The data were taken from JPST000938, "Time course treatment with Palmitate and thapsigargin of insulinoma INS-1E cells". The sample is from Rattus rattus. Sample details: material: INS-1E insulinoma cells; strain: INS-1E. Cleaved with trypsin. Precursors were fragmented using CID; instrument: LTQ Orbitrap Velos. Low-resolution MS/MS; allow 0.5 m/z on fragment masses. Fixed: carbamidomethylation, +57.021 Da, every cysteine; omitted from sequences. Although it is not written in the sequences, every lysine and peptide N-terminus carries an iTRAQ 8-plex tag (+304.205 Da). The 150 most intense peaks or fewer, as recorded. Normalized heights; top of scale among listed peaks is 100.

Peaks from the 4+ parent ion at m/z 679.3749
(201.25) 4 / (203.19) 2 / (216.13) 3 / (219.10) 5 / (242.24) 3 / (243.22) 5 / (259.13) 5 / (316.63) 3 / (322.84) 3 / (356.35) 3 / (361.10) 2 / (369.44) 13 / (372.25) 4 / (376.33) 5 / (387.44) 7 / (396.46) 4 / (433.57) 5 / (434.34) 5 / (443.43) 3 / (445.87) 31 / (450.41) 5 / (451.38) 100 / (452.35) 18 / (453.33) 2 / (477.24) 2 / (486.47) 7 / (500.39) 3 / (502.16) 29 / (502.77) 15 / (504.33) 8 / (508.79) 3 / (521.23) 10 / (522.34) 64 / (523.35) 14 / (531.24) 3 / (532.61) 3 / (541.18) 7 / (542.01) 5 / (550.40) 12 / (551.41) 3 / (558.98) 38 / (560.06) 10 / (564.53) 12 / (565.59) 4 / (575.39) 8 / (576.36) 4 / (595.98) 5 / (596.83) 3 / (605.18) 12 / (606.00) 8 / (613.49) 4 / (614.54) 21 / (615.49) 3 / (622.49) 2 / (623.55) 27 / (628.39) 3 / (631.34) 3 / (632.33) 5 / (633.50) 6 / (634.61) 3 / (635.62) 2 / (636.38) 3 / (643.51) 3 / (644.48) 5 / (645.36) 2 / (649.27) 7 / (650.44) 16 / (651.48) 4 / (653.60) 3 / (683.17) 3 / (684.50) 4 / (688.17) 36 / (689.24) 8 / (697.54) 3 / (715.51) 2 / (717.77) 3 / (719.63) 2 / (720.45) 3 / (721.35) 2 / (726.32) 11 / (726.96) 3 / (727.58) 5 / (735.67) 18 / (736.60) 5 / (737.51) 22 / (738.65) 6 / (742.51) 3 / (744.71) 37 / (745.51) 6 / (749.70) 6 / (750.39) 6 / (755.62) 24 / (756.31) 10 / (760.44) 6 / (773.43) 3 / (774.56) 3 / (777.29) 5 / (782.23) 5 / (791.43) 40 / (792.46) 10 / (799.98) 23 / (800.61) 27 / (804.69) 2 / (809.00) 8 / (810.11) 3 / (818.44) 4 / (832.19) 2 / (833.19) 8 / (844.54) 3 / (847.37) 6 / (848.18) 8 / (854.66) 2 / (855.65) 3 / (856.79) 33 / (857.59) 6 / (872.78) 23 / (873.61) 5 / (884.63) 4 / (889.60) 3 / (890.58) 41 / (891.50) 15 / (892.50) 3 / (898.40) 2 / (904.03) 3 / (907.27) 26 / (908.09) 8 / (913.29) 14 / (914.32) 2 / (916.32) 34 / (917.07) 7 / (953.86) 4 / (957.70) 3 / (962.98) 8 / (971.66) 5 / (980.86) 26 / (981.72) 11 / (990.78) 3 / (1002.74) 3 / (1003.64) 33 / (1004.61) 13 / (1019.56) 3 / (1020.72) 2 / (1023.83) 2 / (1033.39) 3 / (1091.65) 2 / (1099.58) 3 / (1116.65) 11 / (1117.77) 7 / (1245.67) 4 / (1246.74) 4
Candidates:
- AQASEVLLEELQQSFSQAK (0.99)
Modifications: only the fixed ones
Mass error: -1.6 ppm
Intensity explained: 61%
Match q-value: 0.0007
Protein match: Rab GTPase-binding effector protein 1 (Rabep1, O35550)
Annotation: y4++ (369.44) | b1 (376.33) | b6++ (445.87) | y1 (451.38) | y1 isotope (452.35) | b2 (504.33) | y2 (522.34) | y2 isotope (523.35) | y7++ (550.40) | b8++ (558.98) | b3 (575.39) | b3 isotope (576.36) | y8++ or b9-H2O++ (614.54) | b9++ (623.55) | y3 (650.44) | y3 isotope (651.48) | b10++ (688.17) | y10++ or b11-H2O++ (735.67) | y4 (737.51) | y4 isotope (738.65) | b11++ (744.71) | b5-H2O (773.43) | b5 (791.43) | b5 isotope (792.46) | y11++ (799.98) | y12++ (856.79) | b13++ (872.78) | y5 (884.63) | b6 (890.58) | b6 isotope (891.50) | b14-H2O++ (907.27) | y13++ (913.29) | b14++ (916.32) | y6 (971.66) | b15-H2O++ (980.86) | b7 (1003.64) | b7 isotope (1004.61) | b8 (1116.65) | b8 isotope (1117.77) | b9 (1245.67) | b9 isotope (1246.74)